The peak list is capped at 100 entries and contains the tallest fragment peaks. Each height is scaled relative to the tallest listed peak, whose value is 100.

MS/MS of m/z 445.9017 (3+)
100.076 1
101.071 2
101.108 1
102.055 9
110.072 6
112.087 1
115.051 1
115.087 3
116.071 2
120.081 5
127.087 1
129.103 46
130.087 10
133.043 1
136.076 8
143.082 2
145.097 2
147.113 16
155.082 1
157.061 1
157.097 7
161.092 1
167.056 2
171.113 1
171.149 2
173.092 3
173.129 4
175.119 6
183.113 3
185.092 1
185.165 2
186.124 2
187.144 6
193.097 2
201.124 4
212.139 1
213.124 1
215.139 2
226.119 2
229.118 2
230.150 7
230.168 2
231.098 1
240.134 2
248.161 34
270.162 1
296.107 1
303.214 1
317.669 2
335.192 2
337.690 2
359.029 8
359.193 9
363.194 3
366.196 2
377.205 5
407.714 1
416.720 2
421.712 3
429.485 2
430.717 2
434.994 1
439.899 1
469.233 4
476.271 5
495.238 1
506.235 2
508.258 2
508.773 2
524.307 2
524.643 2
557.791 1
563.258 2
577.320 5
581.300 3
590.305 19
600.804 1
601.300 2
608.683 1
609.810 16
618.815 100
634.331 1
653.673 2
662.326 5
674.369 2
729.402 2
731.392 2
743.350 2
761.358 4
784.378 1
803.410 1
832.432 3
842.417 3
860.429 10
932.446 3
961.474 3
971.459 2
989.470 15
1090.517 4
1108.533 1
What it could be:
* VGYREGPTVETK [99%]
Mods: none | Chemical formula: C58H94N16O20 | Theoretical neutral mass: 1334.6830 Da | Precursor mass error: +0.2 ppm | Share of listed intensity explained: 70% | Organism: Homo sapiens | Stretches of unproven order: R4-E5
Marked peaks:
y_1: 147.113
y_2: 248.161
y_3: 377.205
y_5: 577.320
y_6: 674.369
y_6++: 337.690
y_7: 731.392
y_7++: 366.196
y_9++: 508.773
y_10++: 590.305
y_11++: 618.815
b_2: 157.097
b_6: 662.326
b_8: 860.429
b_8++: 430.717
y_1-NH3: 130.087
y_2-H2O: 230.150
y_2-NH3++: 116.071
y_3-H2O: 359.193
y_10-H2O++: 581.300
y_11-H2O++: 609.810
b_8-H2O: 842.417
b_8-H2O++: 421.712
a_2: 129.103
a_6: 634.331
a_8: 832.432
precursor-H2O+++: 439.899
internal GP-CO: 127.087
internal GP: 155.082
internal TV-CO: 173.129
internal TV-H2O: 183.113
internal TV: 201.124
internal VE: 229.118
internal ET: 231.098
internal GYRE: 506.235
immonium K: 101.108
immonium E: 102.055
immonium R-NH3: 112.087
immonium Y: 136.076

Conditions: The sample material stems from Homo sapiens. Recorded for this sample: strain: K562; material: cytoplasmic fraction; extract: total protein; method: nanoLC-MS/MS Q Exactive Plus, data-dependent; fraction: unfractionated. Peptides were generated by digestion with trypsin. The method of fragmentation was HCD.